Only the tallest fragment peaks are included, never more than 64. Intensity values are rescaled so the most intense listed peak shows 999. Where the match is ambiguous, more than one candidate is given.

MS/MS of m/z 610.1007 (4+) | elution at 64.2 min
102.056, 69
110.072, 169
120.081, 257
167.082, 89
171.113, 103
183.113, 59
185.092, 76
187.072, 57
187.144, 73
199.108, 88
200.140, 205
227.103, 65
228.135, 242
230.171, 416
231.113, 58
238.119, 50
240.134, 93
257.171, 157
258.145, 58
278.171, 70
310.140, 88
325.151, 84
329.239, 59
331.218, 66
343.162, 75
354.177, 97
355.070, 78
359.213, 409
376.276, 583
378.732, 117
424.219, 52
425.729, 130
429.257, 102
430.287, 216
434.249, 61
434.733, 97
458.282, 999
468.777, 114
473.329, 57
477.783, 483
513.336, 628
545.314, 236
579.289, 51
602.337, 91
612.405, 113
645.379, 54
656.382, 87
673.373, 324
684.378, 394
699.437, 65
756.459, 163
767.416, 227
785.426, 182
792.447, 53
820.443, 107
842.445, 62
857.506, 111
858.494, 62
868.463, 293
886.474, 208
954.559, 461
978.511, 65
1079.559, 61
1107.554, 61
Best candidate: [TMT6plex]-EVPETTINLGSIPTGSVHK[TMT6plex] [99%]
PTMs: a TMT 6/10/11-plex tag on the N-terminus and a TMT 6/10/11-plex tag on K19
Monoisotopic mass: 2436.3630 Da
Matched intensity: 74%
Bonds covered: 12 of 18
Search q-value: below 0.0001
Protein: Xin actin-binding repeat-containing protein 1 (Xirp1, O70373)
Protein positions: 713-731
Neutral mass: 2436.374 Da
Explained peaks: 102.06: E immonium, 110.07: H immonium, 171.11: int(LG), 199.11: int(PT), 200.14: int(IN-CO), 227.10: int(PE), 228.14: int(IN), 230.17: tag ion, 240.13: int(LGS-H2O), 257.17: y2++, 258.15: int(LGS), 331.22: a1+, 343.16: int(PTGS), 359.21: b1+, 376.28: y1+, 378.73: y5++, 429.26: y6++, 430.29: a2+, 458.28: b2+, 468.78: y7-H2O++, 477.78: y7++, 513.34: y2+, 579.29: int(PTGSVH), 612.41: y3+, 656.38: a4+, 684.38: b4+, 699.44: y4+, 756.46: y5+, 767.42: b5-H2O+, 785.43: b5+, 857.51: y6+, 868.46: b6-H2O+, 886.47: b6+, 954.56: y7+

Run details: Sample: Mus musculus. Experimental condition: material: skeletal muscle. Cleavage enzyme: trypsin. The instrument in this experiment was Q Exactive HF.